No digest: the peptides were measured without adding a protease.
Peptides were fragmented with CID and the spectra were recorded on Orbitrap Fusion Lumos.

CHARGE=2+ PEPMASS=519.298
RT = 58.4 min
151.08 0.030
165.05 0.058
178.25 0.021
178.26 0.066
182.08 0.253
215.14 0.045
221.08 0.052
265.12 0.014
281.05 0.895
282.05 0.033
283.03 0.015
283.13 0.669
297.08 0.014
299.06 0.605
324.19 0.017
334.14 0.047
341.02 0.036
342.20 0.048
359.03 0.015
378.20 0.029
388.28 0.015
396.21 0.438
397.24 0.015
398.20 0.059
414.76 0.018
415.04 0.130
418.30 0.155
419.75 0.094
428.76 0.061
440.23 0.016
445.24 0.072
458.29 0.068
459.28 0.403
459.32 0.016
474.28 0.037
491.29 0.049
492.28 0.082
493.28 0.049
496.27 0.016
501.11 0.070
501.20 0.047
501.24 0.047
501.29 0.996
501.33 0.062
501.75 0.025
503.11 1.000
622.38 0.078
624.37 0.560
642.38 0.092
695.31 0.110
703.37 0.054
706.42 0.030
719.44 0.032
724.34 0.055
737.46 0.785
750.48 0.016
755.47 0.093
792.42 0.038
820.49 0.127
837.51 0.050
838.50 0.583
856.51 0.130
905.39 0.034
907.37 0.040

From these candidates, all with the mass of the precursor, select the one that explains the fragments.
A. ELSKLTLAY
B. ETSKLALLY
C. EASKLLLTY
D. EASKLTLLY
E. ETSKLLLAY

It is C, EASKLLLTY.

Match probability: 99%
Assigned peaks: 182.08 = y1 +Y; 283.13 = y2 +T; 396.21 = y3 +L; 622.38 = y5 +LL; 750.48 = y6 +K; 837.51 = y7 +S; 642.38 = b6; 755.47 = b7 +L; 856.51 = b8 +T; 428.76 = b8++; 265.12 = y2-H2O; 378.20 = y3-H2O; 491.29 = y4-H2O; 398.20 = b4-H2O; 624.37 = b6-H2O; 737.46 = b7-H2O; 838.50 = b8-H2O; 419.75 = b8-H2O++; 215.14 = internal LT